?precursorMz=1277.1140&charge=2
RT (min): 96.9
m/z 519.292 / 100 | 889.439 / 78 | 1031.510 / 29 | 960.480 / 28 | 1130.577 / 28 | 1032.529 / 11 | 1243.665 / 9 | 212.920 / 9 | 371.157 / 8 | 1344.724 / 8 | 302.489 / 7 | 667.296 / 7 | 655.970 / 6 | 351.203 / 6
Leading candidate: GALEDAGAMEYTTIVAAPASDPAGFK (0.90)
Formula: C112H173N27O39S | Calculated monoisotopic mass: 2552.2105 Da | Precursor mass error: +1.2 ppm | Backbone bonds with an ion: 8 of 25 | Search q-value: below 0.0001 | Neutral mass: 2552.213 Da
Labelled peaks: 351.203 (y3), 371.157 (internal PASD), 519.292 (y5), 667.296 (b8-H2O), 889.439 (y9), 960.480 (y10), 1031.510 (y11), 1130.577 (y12), 1243.665 (y13), 1344.724 (y14)

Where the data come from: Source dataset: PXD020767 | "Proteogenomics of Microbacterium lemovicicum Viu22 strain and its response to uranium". The sample is from Microbacterium sp. LEw-1055. The sample: strain: Viu22. Digested with trypsin. Mass spectrometer: Q Exactive HF.